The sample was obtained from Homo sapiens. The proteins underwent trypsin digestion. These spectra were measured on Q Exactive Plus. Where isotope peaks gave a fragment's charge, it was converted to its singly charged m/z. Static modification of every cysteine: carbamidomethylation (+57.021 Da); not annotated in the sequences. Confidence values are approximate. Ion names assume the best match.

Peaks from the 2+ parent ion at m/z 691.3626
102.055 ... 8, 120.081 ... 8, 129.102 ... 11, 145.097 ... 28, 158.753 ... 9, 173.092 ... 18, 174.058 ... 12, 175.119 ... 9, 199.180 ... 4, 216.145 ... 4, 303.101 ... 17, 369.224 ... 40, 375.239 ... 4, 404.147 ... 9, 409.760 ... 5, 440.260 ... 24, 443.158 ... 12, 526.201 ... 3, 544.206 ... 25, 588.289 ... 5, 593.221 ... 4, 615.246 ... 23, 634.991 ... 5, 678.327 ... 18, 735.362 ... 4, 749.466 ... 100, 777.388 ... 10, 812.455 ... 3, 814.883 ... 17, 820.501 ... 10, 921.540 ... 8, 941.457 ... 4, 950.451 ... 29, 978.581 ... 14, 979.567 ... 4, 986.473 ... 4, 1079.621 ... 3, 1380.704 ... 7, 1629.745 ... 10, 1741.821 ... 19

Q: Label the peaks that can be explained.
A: {"175.119": "y_1+ +R", "369.224": "y_3+ +PP", "440.260": "y_4+ +A", "749.466": "y_7+ +PLV", "375.239": "y_7++", "820.501": "y_8+ +A", "921.540": "y_9+ +T", "978.581": "y_10+ +G", "1079.621": "y_11+ +T", "174.058": "b_1+ +(ac)-M", "303.101": "b_2+ +E", "404.147": "b_3+ +T", "443.158": "b_4-H2O+", "544.206": "b_5-H2O+", "615.246": "b_6-H2O+", "145.097": "int TA-CO", "173.092": "int TA", "102.055": "immonium E"}

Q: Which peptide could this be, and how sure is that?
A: (ac)-METGTAPLVAPPR
Chance of being right: 0.99

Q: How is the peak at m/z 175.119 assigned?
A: Peak m/z 175.119 -> y_1+: the last residue (R), charge 1+.

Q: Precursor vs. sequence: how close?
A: The expected m/z is 691.3608, making the error +2.5 ppm.

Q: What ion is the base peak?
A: m/z 749.466 = y_7+; the last 7 residues (PLVAPPR), charge 1+.